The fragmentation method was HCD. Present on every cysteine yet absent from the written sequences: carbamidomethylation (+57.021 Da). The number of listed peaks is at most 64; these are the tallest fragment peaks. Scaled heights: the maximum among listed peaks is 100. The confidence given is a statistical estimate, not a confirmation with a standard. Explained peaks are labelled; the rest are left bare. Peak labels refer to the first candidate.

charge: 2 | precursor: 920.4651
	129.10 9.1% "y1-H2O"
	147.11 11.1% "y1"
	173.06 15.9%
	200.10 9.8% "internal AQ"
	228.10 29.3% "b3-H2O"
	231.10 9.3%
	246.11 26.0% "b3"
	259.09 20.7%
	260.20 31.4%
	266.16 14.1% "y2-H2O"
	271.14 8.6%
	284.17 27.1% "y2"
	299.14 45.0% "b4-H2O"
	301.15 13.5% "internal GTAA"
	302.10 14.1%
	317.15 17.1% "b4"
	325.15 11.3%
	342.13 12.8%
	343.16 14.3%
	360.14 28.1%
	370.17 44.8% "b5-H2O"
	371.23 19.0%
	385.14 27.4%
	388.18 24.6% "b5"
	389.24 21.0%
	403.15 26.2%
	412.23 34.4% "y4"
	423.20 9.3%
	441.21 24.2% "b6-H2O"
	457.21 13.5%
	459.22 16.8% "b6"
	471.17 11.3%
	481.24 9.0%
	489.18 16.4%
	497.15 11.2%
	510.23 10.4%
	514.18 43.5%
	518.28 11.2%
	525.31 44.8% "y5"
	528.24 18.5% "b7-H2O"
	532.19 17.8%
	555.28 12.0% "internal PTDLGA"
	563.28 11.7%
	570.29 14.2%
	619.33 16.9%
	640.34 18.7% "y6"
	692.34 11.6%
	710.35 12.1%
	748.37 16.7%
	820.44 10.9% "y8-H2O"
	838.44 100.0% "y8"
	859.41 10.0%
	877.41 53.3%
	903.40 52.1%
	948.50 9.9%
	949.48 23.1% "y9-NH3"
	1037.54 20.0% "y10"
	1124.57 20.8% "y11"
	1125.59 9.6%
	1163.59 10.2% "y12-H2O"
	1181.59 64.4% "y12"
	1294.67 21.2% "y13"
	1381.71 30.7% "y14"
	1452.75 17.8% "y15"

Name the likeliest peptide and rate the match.
SGTAAASLGSAQPTDLGAHK - 99%

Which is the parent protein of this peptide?
Interferon regulatory factor 2-binding protein 2 (IRF2BP2, Q7Z5L9), residues 217 to 236.